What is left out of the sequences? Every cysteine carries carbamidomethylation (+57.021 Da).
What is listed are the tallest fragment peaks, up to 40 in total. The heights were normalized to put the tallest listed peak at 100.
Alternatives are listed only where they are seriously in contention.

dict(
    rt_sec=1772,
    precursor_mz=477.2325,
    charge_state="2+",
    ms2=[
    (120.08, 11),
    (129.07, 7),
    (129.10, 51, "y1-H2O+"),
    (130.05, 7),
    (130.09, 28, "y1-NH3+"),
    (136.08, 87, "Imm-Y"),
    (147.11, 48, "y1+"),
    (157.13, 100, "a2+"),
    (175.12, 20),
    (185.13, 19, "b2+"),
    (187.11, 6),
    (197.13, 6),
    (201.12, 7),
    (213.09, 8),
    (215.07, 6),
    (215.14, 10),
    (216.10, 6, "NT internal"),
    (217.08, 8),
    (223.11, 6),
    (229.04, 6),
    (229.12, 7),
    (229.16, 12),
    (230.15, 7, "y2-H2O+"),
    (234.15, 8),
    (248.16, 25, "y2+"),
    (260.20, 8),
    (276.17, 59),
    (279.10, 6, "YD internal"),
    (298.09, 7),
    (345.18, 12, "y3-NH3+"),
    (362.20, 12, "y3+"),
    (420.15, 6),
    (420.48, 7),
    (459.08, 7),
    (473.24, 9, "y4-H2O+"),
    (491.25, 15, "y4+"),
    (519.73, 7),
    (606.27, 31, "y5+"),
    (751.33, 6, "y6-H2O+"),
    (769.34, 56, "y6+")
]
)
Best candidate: ALYDENTK, 0.99
Modified residues: none
Chemical formula: C41H64N10O16
Calculated mass: 952.4502 Da
Mass error: +0.3 ppm
Matched intensity: 69%
Bonds covered: 6 of 7
Precursor neutral mass: 952.450 Da
Termini: one end was not made by the enzyme

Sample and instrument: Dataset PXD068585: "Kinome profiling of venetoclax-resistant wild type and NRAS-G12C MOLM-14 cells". Derived from Homo sapiens. Conditions of this sample: strain: MOLM-14; material: cells; genotype: NRAS G12C; extract: multiplexed kinase inhibitor bead enrichment. Protein cleavage by trypsin. MS2 spectra: HCD, acquired on Q Exactive HF.